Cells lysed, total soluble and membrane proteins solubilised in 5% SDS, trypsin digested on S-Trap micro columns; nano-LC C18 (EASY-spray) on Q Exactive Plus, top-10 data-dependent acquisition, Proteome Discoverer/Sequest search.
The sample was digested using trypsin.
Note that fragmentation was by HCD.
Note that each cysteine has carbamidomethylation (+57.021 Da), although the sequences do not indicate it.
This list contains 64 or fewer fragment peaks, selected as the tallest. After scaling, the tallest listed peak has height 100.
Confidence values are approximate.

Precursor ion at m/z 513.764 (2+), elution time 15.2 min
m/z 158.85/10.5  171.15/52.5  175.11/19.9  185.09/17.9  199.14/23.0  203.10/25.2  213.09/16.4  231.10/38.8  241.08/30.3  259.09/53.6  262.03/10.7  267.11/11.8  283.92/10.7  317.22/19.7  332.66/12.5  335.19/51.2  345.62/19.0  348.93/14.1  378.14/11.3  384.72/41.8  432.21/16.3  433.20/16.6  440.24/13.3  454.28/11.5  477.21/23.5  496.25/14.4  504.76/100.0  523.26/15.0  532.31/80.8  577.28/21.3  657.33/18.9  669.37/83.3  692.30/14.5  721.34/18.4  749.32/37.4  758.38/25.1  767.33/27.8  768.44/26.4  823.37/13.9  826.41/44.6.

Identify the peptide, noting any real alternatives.
EEVHSQGLK (0.99)

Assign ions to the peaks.
317.22  y3
532.31  y5
669.37  y6
335.19  y6(2+)
768.44  y7
384.72  y7(2+)
259.09  b2
767.33  b7
440.24  y8-H2O(2+)
241.08  b2-H2O
477.21  b4-H2O
692.30  b6-H2O
749.32  b7-H2O
231.10  a2
504.76  prec-H2O(2+)

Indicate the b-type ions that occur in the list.
b2 and b7.

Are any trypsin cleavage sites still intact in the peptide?
No site was missed.

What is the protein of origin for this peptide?
3-dehydroquinate dehydratase (aroD, O66440), residues 47 to 55.